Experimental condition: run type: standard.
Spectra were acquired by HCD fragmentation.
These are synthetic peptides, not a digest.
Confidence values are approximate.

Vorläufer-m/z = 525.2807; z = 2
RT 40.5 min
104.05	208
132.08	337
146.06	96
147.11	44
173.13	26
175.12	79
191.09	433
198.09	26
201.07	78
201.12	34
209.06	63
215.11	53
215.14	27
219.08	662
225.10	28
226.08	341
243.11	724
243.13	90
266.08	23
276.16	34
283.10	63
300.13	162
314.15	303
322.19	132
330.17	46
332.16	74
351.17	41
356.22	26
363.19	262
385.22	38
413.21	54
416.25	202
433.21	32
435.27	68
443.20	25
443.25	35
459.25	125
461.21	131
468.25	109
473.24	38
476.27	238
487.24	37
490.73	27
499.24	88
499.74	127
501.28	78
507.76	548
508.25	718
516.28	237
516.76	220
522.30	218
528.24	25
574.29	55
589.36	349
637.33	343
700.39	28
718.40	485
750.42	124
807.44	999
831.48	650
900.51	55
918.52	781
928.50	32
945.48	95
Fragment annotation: 147.11 = y1 +K, 276.16 = y2 +E, 363.19 = y3 +S, 476.27 = y4 +L, 589.36 = y5 +I, 718.40 = y6 +E, 831.48 = y7 +L, 416.25 = y7 2+, 918.52 = y8 +S, 219.08 = b2 +MS, 332.16 = b3 +L, 461.21 = b4 +E, 574.29 = b5 +I, 459.25 = y4-NH3, 700.39 = y6-H2O, 900.51 = y8-H2O, 201.07 = b2-H2O, 314.15 = b3-H2O, 443.20 = b4-H2O, 191.09 = a2, 433.21 = a4, 516.28 = parent-H2O 2+, 516.76 = parent-NH3 2+, 173.13 = internal-SL-CO, 201.12 = internal-SL, 330.17 = internal-SLE, 356.22 = internal-LEI, 443.25 = internal-SLEI, 104.05 = imm M
Best candidate: MSLEILSEK (confidence 99%)
Modified residues: none
Formula: C45H80N10O16S
Theoretical neutral mass: 1048.5474 Da
Error: -0.6 ppm
Matched intensity: 49%
Bond coverage: 8 of 8
Residues whose order the peaks leave open: none